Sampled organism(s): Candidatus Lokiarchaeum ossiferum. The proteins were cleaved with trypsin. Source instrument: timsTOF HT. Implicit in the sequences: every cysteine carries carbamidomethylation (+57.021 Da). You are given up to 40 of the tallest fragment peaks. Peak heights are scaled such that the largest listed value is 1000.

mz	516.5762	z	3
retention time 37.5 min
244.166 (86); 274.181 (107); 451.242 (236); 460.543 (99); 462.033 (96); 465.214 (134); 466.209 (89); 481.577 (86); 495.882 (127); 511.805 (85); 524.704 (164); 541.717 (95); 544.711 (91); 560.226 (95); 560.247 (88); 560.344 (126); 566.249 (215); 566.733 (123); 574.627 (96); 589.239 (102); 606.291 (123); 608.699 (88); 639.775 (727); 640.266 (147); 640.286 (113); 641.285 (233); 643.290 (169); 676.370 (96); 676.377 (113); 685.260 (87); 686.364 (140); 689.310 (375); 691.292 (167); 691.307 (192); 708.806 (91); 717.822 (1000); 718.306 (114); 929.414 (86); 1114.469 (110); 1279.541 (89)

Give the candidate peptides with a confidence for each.
IGVFSDTHDQWDK 99%

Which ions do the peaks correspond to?
- 465.214: y(7)^2
- 639.775: y(10)^2
- 689.310: y(11)^2
- 691.307: y(5)
- 717.822: y(12)^2
- 929.414: y(7)